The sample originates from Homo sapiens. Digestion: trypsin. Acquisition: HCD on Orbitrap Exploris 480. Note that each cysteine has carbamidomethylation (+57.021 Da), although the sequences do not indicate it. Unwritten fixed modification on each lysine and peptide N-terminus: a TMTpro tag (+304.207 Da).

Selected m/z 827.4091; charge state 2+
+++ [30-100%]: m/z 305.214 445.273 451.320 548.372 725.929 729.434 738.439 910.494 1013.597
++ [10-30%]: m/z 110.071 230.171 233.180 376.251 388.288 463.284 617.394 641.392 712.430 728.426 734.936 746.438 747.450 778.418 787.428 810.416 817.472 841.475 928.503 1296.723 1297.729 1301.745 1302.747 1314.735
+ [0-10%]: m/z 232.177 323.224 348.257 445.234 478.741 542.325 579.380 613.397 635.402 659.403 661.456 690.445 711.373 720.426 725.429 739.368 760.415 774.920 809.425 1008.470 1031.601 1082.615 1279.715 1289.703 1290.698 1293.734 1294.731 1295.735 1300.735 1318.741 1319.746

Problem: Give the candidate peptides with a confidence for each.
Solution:
  AS[Phospho]PVAES[Phospho]PK | 99%

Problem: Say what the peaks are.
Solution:
451.320 → y1
548.372 → y2
376.251 → b1
739.368 → b4
810.416 → b5
617.394 → y3-H3PO4
746.438 → y4-H3PO4
817.472 → y5-H3PO4
1013.597 → y7-H3PO4
445.273 → b2-H3PO4
542.325 → b3-H3PO4
641.392 → b4-H3PO4
712.430 → b5-H3PO4
841.475 → b6-H3PO4
1008.470 → b7-H3PO4
348.257 → a1
711.373 → a4
778.418 → precursor-H3PO4²⁺
305.214 → cleaved tag